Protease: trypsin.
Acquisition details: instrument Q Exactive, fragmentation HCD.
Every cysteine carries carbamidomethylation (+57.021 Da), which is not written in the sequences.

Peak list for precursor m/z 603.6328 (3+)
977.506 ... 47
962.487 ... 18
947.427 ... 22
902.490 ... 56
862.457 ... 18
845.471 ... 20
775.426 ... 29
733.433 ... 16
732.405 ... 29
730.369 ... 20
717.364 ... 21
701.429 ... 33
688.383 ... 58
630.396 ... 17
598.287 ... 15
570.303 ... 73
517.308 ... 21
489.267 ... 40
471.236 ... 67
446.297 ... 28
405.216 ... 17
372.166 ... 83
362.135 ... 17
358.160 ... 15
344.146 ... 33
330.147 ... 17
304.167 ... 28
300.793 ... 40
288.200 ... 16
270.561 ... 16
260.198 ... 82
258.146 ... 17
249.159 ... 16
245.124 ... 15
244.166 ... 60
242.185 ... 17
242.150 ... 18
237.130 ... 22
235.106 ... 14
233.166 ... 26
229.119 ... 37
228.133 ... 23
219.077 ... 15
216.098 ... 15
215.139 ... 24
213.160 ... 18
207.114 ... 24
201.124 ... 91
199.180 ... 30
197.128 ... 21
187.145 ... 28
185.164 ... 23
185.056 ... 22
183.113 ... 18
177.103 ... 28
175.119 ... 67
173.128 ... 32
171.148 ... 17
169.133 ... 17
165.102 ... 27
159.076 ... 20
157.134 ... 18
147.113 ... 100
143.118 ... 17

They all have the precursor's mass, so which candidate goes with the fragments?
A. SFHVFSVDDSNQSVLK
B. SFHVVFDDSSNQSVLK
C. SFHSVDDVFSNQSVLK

SFHVVFDDSSNQSVLK, listed as B. Counting the matched b and y ions gives 7 for A, 12 for B and 6 for C.

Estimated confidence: 99%
Peak assignments: 147.11 y1; 372.17 b3; 260.20 y2; 570.30 b5; 471.24 b4; 977.51 y9; 775.43 y7; 446.30 y4; 215.14 y4-NH3^2; 207.11 a2; 947.43 b8; 717.36 b6; 862.46 y8; 242.19 y2-H2O; 235.11 b2